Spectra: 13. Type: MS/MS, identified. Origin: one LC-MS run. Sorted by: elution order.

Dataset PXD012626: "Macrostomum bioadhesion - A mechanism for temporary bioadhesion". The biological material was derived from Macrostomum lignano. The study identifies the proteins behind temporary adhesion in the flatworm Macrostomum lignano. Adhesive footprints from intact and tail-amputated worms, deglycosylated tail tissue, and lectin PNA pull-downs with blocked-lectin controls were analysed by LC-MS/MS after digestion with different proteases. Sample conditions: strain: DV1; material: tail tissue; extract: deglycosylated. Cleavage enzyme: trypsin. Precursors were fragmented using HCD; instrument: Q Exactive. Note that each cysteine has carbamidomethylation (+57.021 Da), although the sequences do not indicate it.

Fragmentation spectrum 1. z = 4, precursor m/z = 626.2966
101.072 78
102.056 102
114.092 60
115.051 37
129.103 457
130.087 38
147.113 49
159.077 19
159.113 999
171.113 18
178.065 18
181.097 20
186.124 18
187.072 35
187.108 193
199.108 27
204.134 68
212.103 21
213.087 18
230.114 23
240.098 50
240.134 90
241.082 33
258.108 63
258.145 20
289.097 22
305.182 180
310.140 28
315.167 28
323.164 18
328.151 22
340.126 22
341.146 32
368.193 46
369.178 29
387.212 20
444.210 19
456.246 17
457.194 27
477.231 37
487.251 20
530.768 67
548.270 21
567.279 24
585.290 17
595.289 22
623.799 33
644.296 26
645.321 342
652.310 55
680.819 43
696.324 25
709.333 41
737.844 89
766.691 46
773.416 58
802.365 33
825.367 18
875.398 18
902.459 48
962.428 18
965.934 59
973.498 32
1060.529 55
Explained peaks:
147.11: y1
204.13: y2
305.18: y3
477.23: y5
548.27: y6
645.32: y7
323.16: y7(2+)
773.42: y8
387.21: y8(2+)
902.46: y9
973.50: y10
487.25: y10(2+)
1060.53: y11
530.77: y11(2+)
595.29: y12(2+)
623.80: y13(2+)
652.31: y14(2+)
680.82: y15(2+)
709.33: y16(2+)
737.84: y17(2+)
802.37: y18(2+)
965.93: y21(2+)
644.30: y21(3+)
187.11: b2
315.17: b3
444.21: b4
129.10: y1-H2O
130.09: y1-NH3
186.12: y2-H2O
230.11: y5-H2O(2+)
159.11: a2
115.05: internal-GG
159.08: internal-SA
171.11: internal-PT-CO
181.10: internal-PT-H2O
187.07: internal-EG
199.11: internal-PT
240.10: internal-QE-H2O
240.13: internal-EK-H2O
258.11: internal-QE
258.15: internal-EK
310.14: internal-PTE-H2O
328.15: internal-PTE
341.15: internal-PAGD
456.25: internal-EKPT
457.19: internal-PTEE
101.07: immonium Q
102.06: immonium E
Peptide call: SVQEKPTEEGGGGGESAEKPAGDTGK (prob. 99%)
Explained intensity: 90%

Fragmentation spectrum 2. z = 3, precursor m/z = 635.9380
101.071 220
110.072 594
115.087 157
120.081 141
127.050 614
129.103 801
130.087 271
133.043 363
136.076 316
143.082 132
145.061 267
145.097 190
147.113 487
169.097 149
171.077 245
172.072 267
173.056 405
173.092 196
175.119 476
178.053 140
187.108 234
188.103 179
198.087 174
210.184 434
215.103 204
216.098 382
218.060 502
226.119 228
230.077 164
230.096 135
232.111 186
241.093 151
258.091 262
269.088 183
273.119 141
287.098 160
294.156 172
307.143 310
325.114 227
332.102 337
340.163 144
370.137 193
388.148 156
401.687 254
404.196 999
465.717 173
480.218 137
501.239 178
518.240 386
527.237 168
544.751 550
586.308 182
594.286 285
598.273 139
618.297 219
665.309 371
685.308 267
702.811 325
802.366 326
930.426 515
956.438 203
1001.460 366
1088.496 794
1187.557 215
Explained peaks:
147.11: y1
307.14: y2
404.20: y3
518.24: y4
665.31: y5
802.37: y6
401.69: y6(2+)
930.43: y8
465.72: y8(2+)
1001.46: y9
501.24: y9(2+)
1088.50: y10
544.75: y10(2+)
1187.56: y11
594.29: y11(2+)
702.81: y13(2+)
173.06: b2
287.10: b3
388.15: b4
129.10: y1-H2O
130.09: y1-NH3
269.09: b3-H2O
370.14: b4-H2O
145.06: a2
169.10: internal-VS-H2O
172.07: internal-NG
187.11: internal-VS
188.10: internal-NT-CO
198.09: internal-NT-H2O
216.10: internal-NT
218.06: internal-GC
230.08: internal-DN
230.10: internal-PC-CO
258.09: internal-PC
273.12: internal-TNG
332.10: internal-NGC
110.07: immonium H
120.08: immonium F
133.04: immonium C(cam)
Peptide call: GDNTNGCVSAGAHFNPCK (prob. 99%)
Explained intensity: 69%

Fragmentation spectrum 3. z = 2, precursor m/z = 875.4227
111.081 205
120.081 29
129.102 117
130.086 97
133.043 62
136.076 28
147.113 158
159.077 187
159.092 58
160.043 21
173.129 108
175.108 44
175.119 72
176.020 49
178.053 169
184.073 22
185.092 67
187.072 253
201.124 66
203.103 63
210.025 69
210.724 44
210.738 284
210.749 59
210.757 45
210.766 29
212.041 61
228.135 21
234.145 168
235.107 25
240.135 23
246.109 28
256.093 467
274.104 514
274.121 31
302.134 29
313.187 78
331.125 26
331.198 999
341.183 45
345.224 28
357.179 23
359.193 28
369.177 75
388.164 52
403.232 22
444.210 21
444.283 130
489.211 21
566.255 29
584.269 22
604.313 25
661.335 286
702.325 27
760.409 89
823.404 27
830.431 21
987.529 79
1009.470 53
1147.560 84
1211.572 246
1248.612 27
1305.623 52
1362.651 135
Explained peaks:
147.11: y1
234.15: y2
331.20: y3
444.28: y4
604.31: y5
661.34: y6
760.41: y7
987.53: y9
1147.56: y10
1248.61: y11
1305.62: y12
1362.65: y13
187.07: b2
274.10: b3
444.21: b5
129.10: y1-H2O
130.09: y1-NH3
313.19: y3-H2O
256.09: b3-H2O
369.18: b4-H2O
584.27: b7-H2O
159.08: a2
246.11: a3
173.13: internal-SL-CO
185.09: internal-PS
201.12: internal-SL
228.14: internal-LN
274.12: internal-CL
388.16: internal-CLN
489.21: internal-TCLN
133.04: immonium C(cam)
Peptide call: DASLGGTCLNVGCIPSK as its M+1 isotope (prob. 99%)
Explained intensity: 69%

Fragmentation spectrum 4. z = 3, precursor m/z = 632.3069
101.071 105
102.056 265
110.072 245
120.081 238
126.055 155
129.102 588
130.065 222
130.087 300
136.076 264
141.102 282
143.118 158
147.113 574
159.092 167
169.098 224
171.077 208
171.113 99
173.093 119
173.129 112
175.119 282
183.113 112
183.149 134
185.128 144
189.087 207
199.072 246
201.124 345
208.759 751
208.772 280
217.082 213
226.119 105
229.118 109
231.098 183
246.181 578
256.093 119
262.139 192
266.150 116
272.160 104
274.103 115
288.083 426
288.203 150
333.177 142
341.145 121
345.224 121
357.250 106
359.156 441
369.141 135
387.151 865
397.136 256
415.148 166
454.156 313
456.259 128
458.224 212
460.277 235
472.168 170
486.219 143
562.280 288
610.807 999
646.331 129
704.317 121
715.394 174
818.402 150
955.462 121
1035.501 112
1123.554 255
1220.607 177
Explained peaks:
147.11: y1
262.14: y2
333.18: y3
818.40: y7
955.46: y8
1123.55: y10
562.28: y10(2+)
1220.61: y11
610.81: y11(2+)
646.33: y12(2+)
217.08: b2
129.10: y1-H2O
130.09: y1-NH3
199.07: b2-H2O
415.15: b4-H2O
472.17: b5-H2O
102.06: a1
189.09: a2
256.09: internal-DTG-H2O
266.15: internal-APP
272.16: internal-TGL
274.10: internal-DTG
704.32: internal-PPAHWD
110.07: immonium H
159.09: immonium W
Peptide call: ESDTGLAPPAHWDLAADK as its M+1 isotope (prob. 99%)
Explained intensity: 40%

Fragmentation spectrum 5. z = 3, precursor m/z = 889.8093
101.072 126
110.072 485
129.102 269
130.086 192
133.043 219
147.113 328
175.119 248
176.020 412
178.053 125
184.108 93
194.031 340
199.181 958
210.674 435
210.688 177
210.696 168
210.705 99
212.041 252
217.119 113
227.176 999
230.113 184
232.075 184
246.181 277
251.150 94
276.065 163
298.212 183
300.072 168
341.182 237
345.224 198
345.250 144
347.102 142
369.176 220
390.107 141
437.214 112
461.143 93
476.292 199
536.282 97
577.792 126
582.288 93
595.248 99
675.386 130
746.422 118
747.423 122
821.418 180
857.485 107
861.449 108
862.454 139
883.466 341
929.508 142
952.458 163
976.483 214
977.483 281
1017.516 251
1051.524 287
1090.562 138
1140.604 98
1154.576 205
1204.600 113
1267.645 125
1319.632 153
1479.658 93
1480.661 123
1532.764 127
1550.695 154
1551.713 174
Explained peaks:
175.12: y1
345.22: y3
857.49: y8
1017.52: y9
1154.58: y10
577.79: y10(2+)
1532.76: y13
929.51: y16(2+)
1140.60: y20(2+)
230.11: b2
369.18: b4-NH3
582.29: b6-H2O
101.07: a1
883.47: prec-NH3(3+)
437.21: internal-DAHL
110.07: immonium H
133.04: immonium C(cam)
Peptide call: QTGVVDAHLVLHQLHCNGVLEGIR as its M+2 isotope (prob. 90%)
Explained intensity: 25%

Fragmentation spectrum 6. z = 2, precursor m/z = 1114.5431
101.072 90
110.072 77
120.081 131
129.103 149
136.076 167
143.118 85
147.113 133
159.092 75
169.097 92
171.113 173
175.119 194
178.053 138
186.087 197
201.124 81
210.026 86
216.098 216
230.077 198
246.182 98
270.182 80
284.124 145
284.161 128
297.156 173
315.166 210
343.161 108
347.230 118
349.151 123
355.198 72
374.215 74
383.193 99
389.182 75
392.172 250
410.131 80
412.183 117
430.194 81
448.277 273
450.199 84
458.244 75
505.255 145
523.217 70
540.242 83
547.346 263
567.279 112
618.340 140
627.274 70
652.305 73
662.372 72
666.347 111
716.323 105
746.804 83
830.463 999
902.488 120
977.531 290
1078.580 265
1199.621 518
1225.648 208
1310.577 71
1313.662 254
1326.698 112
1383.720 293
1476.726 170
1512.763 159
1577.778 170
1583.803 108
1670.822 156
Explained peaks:
175.12: y1
392.17: y3
505.26: y4
618.34: y5
902.49: y8
1199.62: y11
1313.66: y12
1476.73: y13
1577.78: y14
186.09: b2
349.15: b3
450.20: b4
412.18: internal-NPAE
136.08: immonium Y
Peptide call: ANYTSLTYNPAENAVLLGCR as its M+1 isotope (prob. 99%)
Explained intensity: 27%

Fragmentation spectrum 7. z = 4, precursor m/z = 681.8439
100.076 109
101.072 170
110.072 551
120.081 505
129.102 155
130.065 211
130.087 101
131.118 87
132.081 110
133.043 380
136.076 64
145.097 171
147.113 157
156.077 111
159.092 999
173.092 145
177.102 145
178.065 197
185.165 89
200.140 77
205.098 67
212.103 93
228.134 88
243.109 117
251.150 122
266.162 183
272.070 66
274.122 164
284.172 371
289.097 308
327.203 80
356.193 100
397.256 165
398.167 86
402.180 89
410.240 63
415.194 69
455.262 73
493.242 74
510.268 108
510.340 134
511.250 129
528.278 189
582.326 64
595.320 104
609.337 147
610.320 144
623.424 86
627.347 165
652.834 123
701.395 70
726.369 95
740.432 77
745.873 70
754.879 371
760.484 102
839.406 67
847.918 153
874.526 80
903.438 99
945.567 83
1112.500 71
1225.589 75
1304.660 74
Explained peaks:
147.11: y1
284.17: y2
397.26: y3
510.34: y4
623.42: y5
760.48: y6
874.53: y7
945.57: y8
595.32: y10(2+)
1304.66: y11
652.83: y11(2+)
726.37: y12(2+)
754.88: y13(2+)
847.92: y14(2+)
173.09: b2
415.19: b5
528.28: b6
627.35: b7
740.43: b8
129.10: y1-H2O
130.09: y1-NH3
266.16: y2-H2O
745.87: y13-H2O(2+)
839.41: y14-NH3(2+)
903.44: y15-NH3(2+)
212.10: b3-H2O
398.17: b5-NH3
510.27: b6-H2O
511.25: b6-NH3
609.34: b7-H2O
610.32: b7-NH3
145.10: a2
177.10: internal-GF-CO
200.14: internal-NL-CO
205.10: internal-GF
228.13: internal-NL
243.11: internal-GAN
251.15: internal-HL
274.12: internal-IC
289.10: internal-CQ
327.20: internal-NLV
356.19: internal-GANL
402.18: internal-ICQ
101.07: immonium Q
110.07: immonium H
120.08: immonium F
133.04: immonium C(cam)
159.09: immonium W
Peptide call: ATGANLVICQWGFDDEANHLLLHK as its M+2 isotope (prob. 99%)
Explained intensity: 84%

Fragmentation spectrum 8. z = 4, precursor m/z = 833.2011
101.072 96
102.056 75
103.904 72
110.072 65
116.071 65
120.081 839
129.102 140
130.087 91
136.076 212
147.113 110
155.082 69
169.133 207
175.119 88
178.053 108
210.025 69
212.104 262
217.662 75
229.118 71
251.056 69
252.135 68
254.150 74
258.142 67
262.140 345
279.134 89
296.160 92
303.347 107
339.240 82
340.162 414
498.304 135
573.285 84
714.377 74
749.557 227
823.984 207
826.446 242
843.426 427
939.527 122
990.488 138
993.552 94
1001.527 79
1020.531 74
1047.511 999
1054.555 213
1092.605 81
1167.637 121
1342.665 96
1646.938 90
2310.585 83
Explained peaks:
147.11: y1
262.14: y2
573.29: y5
826.45: y7
939.53: y8
1054.56: y9
1167.64: y10
1646.94: y15
823.98: y15(2+)
993.55: y18(2+)
1092.61: y20(2+)
498.30: b4
714.38: b6
843.43: b7
990.49: b8
1047.51: b9
1342.67: b12
129.10: y1-H2O
130.09: y1-NH3
155.08: internal-GP
212.10: internal-PN
229.12: internal-LD
252.14: internal-GPP
254.15: internal-PVG
296.16: internal-PPT
340.16: internal-PNQ
101.07: immonium Q
102.06: immonium E
120.08: immonium F
Peptide call: LRLDSEEFGPPTPNQPVGLLLDLPRPVDDK as its M+2 isotope (prob. 99%)
Explained intensity: 76%

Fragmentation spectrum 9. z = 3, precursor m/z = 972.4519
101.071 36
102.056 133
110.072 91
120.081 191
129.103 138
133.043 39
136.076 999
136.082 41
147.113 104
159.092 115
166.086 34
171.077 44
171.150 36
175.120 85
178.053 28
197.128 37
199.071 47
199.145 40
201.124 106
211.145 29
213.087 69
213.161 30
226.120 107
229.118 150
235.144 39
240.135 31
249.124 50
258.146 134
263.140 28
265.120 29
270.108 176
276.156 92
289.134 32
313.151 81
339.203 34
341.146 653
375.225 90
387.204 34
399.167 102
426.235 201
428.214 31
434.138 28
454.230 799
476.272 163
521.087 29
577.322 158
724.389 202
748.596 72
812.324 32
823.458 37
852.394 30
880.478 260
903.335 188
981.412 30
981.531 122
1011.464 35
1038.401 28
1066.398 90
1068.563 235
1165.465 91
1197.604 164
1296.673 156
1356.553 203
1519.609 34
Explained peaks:
147.11: y1
276.16: y2
375.23: y3
476.27: y4
577.32: y5
724.39: y6
823.46: y7
880.48: y8
981.53: y9
1068.56: y10
1197.60: y11
1296.67: y12
213.09: b2
270.11: b3
341.15: b4
454.23: b5
852.39: b8
1356.55: b13
1519.61: b14
129.10: y1-H2O
258.15: y2-H2O
313.15: a4
426.24: a5
171.15: internal-VV-CO
199.15: internal-VV
201.12: internal-TV
211.15: internal-IP
226.12: internal-PGA
229.12: internal-VE
235.14: internal-YV-CO
249.12: internal-FT
263.14: internal-YV
339.20: internal-PGAI
399.17: internal-PWD
434.14: internal-SGCE
102.06: immonium E
120.08: immonium F
133.04: immonium C(cam)
136.08: immonium Y
159.09: immonium W
Peptide call: DPGAIPWDASGCEYVVESTGVFTTVEK as its M+1 isotope (prob. 99%)
Explained intensity: 84%

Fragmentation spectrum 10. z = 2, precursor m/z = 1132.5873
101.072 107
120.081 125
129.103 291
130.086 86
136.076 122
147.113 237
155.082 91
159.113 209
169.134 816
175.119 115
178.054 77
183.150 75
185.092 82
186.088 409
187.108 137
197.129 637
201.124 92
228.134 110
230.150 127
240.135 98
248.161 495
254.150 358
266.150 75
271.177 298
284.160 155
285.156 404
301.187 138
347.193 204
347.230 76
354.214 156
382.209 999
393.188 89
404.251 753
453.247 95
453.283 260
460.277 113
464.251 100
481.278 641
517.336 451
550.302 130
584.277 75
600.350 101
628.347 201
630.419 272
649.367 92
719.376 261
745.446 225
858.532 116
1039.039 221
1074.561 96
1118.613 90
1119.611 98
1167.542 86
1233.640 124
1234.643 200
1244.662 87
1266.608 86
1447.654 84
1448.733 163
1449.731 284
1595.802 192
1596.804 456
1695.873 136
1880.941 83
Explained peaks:
147.11: y1
248.16: y2
347.23: y3
404.25: y4
517.34: y5
630.42: y6
745.45: y7
858.53: y8
1118.61: y10
1233.64: y11
1880.94: y17
1039.04: y19(2+)
187.11: b2
284.16: b3
129.10: y1-H2O
130.09: y1-NH3
230.15: y2-H2O
266.15: b3-H2O
550.30: b6-H2O
649.37: b7-H2O
159.11: a2
254.15: internal-PVG
285.16: internal-VGQ
382.21: internal-PVGQ
481.28: internal-PVGQV
628.35: internal-PVGQVF
101.07: immonium Q
120.08: immonium F
1119.61: y10+i
1234.64: y11+i
Peptide call: SVPVGQVFSQ[+0.9840]DEMIDIIGVTK as its M+1 isotope (prob. 90%)
Explained intensity: 55%

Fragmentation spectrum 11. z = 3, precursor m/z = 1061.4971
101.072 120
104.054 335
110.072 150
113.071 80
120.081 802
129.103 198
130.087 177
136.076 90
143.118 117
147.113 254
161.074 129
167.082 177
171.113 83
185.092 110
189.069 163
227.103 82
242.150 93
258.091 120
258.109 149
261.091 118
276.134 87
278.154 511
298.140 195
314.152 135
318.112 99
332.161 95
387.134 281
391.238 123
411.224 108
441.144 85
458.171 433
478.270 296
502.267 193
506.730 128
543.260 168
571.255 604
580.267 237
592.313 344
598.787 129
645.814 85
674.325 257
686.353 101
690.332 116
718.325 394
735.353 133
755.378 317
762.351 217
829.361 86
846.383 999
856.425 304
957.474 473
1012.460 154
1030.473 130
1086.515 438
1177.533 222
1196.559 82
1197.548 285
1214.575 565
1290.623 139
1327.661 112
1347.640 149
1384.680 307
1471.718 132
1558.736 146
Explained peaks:
147.11: y1
278.15: y2
391.24: y3
478.27: y4
592.31: y5
755.38: y6
856.43: y7
957.47: y8
1086.52: y9
1214.58: y10
1327.66: y11
1384.68: y12
1471.72: y13
1558.74: y14
258.09: b2
387.13: b3
458.17: b4
571.26: b5
718.33: b6
846.38: b7
1030.47: b9
1177.53: b10
1290.62: b11
1347.64: b12
129.10: y1-H2O
130.09: y1-NH3
1196.56: y10-H2O
1197.55: y10-NH3
598.79: y10-H2O(2+)
829.36: b7-NH3
1012.46: b9-H2O
543.26: a5
690.33: a6
143.12: internal-LG-CO
167.08: internal-PS-H2O
171.11: internal-LG
185.09: internal-PS
227.10: internal-PE
242.15: internal-IQ
258.11: internal-QE
276.13: internal-FQ
298.14: internal-PEA
314.15: internal-PSF-H2O
332.16: internal-PSF
411.22: internal-PEAL
502.27: internal-PSFLG
686.35: internal-PEALFQ
101.07: immonium Q
104.05: immonium M
120.08: immonium F
136.08: immonium Y
Peptide call: CPEALFQPSFLGM[+15.9949]ESSGIQETTYNSIMK as its M+1 isotope (prob. 99%)
Explained intensity: 87%

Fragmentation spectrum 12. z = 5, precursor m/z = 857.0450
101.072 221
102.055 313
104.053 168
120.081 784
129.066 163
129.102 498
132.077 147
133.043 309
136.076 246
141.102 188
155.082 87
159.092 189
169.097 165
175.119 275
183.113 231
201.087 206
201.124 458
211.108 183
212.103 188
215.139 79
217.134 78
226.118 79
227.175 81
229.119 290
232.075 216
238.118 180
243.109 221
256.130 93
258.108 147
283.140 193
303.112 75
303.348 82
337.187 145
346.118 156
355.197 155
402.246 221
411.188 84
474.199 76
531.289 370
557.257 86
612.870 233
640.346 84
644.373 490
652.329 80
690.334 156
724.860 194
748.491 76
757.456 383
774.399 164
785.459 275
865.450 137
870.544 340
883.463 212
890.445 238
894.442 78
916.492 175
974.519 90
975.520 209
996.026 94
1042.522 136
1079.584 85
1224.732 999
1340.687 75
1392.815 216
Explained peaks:
175.12: y1
402.25: y3
531.29: y4
644.37: y5
757.46: y6
870.54: y7
1224.73: y11
612.87: y11(2+)
1392.82: y13
229.12: b2
557.26: b5
883.46: b8
1079.58: b10
996.03: y19-H2O(2+)
211.11: b2-H2O
411.19: b4-H2O
652.33: b6-H2O
865.45: b8-H2O
102.06: a1
201.12: a2
129.07: internal-GA
141.10: internal-PA-CO
155.08: internal-PG
169.10: internal-PA
201.09: internal-EA
212.10: internal-NP
215.14: internal-LT
226.12: internal-APG
227.18: internal-IL
232.08: internal-AC
238.12: internal-PGT-H2O
256.13: internal-PGT
258.11: internal-GAE
283.14: internal-ANP
303.11: internal-AAC
346.12: internal-CAN
355.20: internal-PGTV
101.07: immonium Q
120.08: immonium F
133.04: immonium C(cam)
Peptide call: EVEAQLGRPVTFLTDCVGAEVEAACANPAPGTVILLENLR as its M+1 isotope (prob. 85%)
Explained intensity: 70%

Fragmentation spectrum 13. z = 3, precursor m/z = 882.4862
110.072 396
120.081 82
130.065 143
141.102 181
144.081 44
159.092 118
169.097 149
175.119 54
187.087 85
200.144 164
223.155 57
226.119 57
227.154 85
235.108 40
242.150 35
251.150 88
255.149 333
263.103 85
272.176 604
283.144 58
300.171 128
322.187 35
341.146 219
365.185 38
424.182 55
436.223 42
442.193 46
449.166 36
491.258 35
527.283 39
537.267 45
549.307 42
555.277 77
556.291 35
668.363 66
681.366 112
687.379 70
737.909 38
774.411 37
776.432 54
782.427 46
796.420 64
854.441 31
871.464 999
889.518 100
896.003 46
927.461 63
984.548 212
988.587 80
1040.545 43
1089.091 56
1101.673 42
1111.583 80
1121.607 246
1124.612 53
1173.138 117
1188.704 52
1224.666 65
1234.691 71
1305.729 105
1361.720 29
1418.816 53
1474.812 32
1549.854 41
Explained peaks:
175.12: y1
491.26: y4
687.38: y6
774.41: y7
871.46: y8
984.55: y9
1121.61: y10
1234.69: y11
1305.73: y12
1418.82: y13
1549.85: y14
896.00: y16(2+)
1089.09: y20(2+)
1124.61: y21(2+)
1173.14: y22(2+)
782.43: y22(3+)
300.17: b2
854.44: b8
272.18: a2
141.10: internal-PA-CO
169.10: internal-PA
223.16: internal-IH-CO
226.12: internal-PAG
242.15: internal-LQ
251.15: internal-IH
322.19: internal-AIH
341.15: internal-PAGD
442.19: internal-PAGDT
555.28: internal-PAGDTL
110.07: immonium H
159.09: immonium W
Peptide call: WLPAGDTLLQMIAIHLPSPVTSQR as its M+1 isotope (prob. 99%)
Explained intensity: 65%